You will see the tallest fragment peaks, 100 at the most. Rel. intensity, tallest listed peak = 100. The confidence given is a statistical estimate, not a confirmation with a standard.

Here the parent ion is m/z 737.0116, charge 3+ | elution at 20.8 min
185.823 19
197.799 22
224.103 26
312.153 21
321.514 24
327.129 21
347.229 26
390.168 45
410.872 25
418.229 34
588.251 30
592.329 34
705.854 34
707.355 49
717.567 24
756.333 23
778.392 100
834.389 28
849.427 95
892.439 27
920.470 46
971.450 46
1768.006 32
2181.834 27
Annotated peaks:
347.229 → y3
592.329 → y6
707.355 → y7
778.392 → y8
849.427 → y9
920.470 → y10
588.251 → b10++
Putative peptide: KGEEDEKTEENAAADSASTVK (prob. 0.90)
Modified residues: none
Calculated mass: 2208.0030 Da
Precursor error: +4.5 ppm
Share of listed intensity explained: 44%
Cleavages seen: 7 of 20
Protein: Scaffold attachment factor B (safb, A0A671VNI5)
Residues the ladder does not order: K1-E10, S16-S18, T19-K21

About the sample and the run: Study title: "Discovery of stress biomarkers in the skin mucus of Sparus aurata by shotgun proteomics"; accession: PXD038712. The analysed material came from Sparus aurata. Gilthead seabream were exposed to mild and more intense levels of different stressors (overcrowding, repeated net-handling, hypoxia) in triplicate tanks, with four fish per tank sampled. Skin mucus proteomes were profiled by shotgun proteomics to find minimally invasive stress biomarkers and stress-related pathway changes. Sample details: material: skin mucus; treatment: hypoxia. enzyme=trypsin. Instrument used: Q Exactive.